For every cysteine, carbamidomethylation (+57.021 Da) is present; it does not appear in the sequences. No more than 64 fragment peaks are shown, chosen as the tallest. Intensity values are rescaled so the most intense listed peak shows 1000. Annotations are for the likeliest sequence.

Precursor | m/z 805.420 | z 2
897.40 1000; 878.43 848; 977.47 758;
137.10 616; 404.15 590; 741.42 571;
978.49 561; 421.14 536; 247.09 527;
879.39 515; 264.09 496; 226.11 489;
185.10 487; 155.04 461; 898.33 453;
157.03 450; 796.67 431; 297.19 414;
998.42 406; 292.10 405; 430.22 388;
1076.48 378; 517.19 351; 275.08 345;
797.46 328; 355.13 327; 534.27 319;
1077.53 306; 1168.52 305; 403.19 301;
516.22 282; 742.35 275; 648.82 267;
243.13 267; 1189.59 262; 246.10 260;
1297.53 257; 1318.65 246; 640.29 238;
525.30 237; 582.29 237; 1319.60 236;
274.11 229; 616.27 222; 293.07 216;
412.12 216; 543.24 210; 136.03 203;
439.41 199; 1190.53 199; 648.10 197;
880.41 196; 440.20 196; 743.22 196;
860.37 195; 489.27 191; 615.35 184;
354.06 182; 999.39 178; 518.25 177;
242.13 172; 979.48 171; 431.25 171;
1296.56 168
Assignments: 136.03 immonium Y | 137.10 y1-H2O | 155.04 y1 | 226.11 y2 | 264.09 a2 | 274.11 b2-H2O | 275.08 b2-NH3 | 292.10 b2 | 297.19 y3 | 403.19 b3-H2O | 404.15 b3-NH3 | 412.12 y4 | 421.14 b3 | 489.27 y9++ | 516.22 b4-H2O | 517.19 b4-NH3 | 525.30 y5 | 534.27 b4 | 543.24 b9++ | 615.35 b5-H2O | 616.27 b5-NH3 | 640.29 y6 | 741.42 y7 | 742.35 y7 isotope | 796.67 precursor-H2O++ | 860.37 y8-H2O | 878.43 y8 | 879.39 y8 isotope | 977.47 y9 | 978.49 y9 isotope | 1076.48 y10 | 1077.53 y10 isotope | 1189.59 y11 | 1190.53 y11 isotope | 1296.56 b11-NH3 | 1318.65 y12 | 1319.60 y12 isotope
Likeliest peptide: QYELVVHTDIDAAK(+8) (secure, 99%)
Modifications: a heavy SILAC label on K14 | Formula: C65[13C]6H112N16[15N]2O24 | Protein: NADPH--cytochrome P450 reductase (POR, P16435) | Position in protein: 244-257 | Measured neutral mass: 1608.825 Da

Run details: Biological source: Homo sapiens. Acquired on Orbitrap Fusion. Fragments were measured at unit resolution, so match them within 0.5 m/z.